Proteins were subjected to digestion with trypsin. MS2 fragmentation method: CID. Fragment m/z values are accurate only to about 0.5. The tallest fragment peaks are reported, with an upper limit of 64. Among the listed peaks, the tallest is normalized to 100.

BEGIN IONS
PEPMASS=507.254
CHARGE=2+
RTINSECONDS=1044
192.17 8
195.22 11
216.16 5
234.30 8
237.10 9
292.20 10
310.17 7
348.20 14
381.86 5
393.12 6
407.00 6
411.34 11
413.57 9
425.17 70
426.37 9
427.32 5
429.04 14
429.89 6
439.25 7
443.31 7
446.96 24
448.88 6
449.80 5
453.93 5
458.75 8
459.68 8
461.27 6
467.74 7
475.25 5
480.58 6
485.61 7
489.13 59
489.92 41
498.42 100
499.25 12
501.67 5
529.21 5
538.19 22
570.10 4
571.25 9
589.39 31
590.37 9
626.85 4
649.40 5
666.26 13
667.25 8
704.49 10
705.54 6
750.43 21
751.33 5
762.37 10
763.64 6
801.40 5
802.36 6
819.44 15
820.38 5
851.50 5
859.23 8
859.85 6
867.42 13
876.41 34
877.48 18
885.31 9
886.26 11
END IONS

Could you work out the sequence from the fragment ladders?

A neutral mass of 1012.493 Da follows from the precursor at m/z 507.254 with charge 2+.

From a start of water plus a proton (19.018), the y ions read from the C-terminal end:
y2 234.30: +215.28 = a gap (could be K/Q + S, or N + T, in either order)
y3 348.20: +113.90 = N
y5 589.39: +241.19 = a gap (could be K/Q + L/I, in either order)
y6 704.49: +115.10 = D
y7 819.44: +114.95 = D
y8 876.41: +56.97 = G
Subtracting the last y ion from MH+: 137.09 = H

b series from the N-terminal end, starting value H+ (1.007):
b2 195.22: +194.21 = a gap (could be G + H, or P + P, in either order)
b3 310.17: +114.95 = D
b4 425.17: +115.00 = D
b5 538.19: +113.02 = L/I
b6 666.26: +128.07 = K/Q
b8 867.42: +201.16 = a gap (could be N + S, in either order)
Mass difference, last b ion to MH+ minus H2O: 128.07 = K/Q

Given the precursor mass, the b ion at 867.42 and the y ion at 234.30 break bonds that are 87.21 apart: S

HGDDLKNSK, calculated mass 1012.494 Da, is the peptide that was matched. The masses do not tell L from I or K from Q, so that choice is not read from the ladders.

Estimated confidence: firm
Explained peaks:
ion	m/z
b2	195.22
y2-H2O	216.16
y2	234.30
b3-H2O	292.20
b3	310.17
y3	348.20
b4	425.17
precursor-H2O^2	498.42
b5	538.19
y5	589.39
y5+i	590.37
b6-NH3	649.40
b6	666.26
y6	704.49
y6+i	705.54
b7-H2O	762.37
y7-H2O	801.40
y7-NH3	802.36
y7	819.44
y7+i	820.38
b8	867.42
y8	876.41
y8+i	877.48